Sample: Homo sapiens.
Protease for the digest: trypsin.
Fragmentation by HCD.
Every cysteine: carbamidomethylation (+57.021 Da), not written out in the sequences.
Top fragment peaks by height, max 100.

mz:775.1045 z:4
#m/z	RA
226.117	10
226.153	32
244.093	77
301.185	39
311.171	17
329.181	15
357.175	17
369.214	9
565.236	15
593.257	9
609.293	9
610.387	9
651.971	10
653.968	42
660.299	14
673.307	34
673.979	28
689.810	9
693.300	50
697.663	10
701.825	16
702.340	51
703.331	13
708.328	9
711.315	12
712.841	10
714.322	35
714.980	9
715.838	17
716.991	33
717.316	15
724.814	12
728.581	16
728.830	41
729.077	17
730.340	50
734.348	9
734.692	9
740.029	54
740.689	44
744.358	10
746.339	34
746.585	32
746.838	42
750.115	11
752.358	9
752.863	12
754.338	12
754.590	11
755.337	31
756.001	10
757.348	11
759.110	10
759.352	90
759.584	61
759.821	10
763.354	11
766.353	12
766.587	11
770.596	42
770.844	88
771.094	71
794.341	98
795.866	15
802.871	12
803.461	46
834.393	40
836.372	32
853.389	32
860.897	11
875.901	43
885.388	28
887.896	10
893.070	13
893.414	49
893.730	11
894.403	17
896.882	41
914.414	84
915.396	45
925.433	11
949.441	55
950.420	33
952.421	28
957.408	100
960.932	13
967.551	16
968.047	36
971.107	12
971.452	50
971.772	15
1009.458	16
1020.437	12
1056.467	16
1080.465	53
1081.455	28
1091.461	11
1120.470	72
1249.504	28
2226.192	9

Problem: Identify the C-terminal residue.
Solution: Arginine [R].

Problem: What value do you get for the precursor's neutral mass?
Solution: Mass (neutral) 3096.389 Da, computed as (m/z − 1.00728) × 4.

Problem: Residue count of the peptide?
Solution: The peptide has 26 residues.

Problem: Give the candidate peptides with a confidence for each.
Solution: DAGLSFKDDMPKSDVNKEYYTQNM[Oxidation]ER [99%]

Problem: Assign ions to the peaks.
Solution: 565.24 -> y4, 693.30 -> y5, 794.34 -> y6, 957.41 -> y7, 1120.47 -> y8, 1249.50 -> y9, 746.34 -> y11^2, 795.87 -> y12^2, 853.39 -> y13^2, 896.88 -> y14^2, 960.93 -> y15^2, 1009.46 -> y16^2, 673.31 -> y16^3, 716.99 -> y17^3, 755.34 -> y18^3, 836.37 -> y20^3, 885.39 -> y21^3, 914.41 -> y22^3, 971.11 -> y24^3, 728.58 -> y24^4, 244.09 -> b3, 357.18 -> b4, 834.39 -> b8, 949.44 -> b9, 1080.47 -> b10, 754.34 -> b14^2, 860.90 -> b16^2, 714.32 -> b19^3, 730.34 -> y6-CH4SO, 1056.47 -> y8-CH4SO, 887.90 -> y14-H2O^2, 952.42 -> y15-NH3^2, 702.34 -> b7-NH3, 329.18 -> a4, 770.60 -> prec-H2O^4, 770.84 -> prec-NH3^4, 226.15 -> int PK, 728.83 -> y24^4 M+1, 729.08 -> y24^4 M+2, 746.84 -> y11^2 M+1, 771.09 -> prec-NH3^4 M+1